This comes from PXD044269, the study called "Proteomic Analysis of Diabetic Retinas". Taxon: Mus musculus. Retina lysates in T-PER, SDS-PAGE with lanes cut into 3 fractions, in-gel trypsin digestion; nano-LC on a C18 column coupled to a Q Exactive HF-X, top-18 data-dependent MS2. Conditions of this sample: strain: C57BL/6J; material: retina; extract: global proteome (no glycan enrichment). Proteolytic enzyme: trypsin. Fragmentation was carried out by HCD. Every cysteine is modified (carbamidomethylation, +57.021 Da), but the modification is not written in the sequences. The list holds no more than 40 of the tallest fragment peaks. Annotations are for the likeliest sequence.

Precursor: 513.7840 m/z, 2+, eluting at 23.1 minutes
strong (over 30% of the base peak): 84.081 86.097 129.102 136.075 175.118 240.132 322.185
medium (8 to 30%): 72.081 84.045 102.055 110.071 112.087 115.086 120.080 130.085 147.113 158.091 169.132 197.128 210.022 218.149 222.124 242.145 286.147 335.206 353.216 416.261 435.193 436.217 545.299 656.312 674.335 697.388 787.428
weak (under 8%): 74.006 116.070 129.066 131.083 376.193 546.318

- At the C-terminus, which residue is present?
  That is arginine (R).

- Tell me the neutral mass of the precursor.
  Neutral mass: 1025.553 Da; formula: (m/z − 1.00728) × 2.

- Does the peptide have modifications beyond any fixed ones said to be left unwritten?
  Yes, as follows: cyclisation to pyroglutamate on the N-terminus.

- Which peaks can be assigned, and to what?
  y1 175.12, y3 416.26, y4 545.30, y5 674.34, y6 787.43, b2 240.13, b3 353.22, y1-17 158.09, y2-17 286.15, b2-18 222.12, b3-18 335.21, a1 84.05, imm. K-17 84.08, imm. L/I 86.10, imm. E 102.06, imm. R-17 112.09

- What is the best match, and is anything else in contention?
  (pyro)-QKLEEIQR
Confidence: almost certain, 98%

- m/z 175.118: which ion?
  m/z 175.118 is y1: the last residue (R), charge 1+.

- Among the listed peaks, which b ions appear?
  b2 and b3.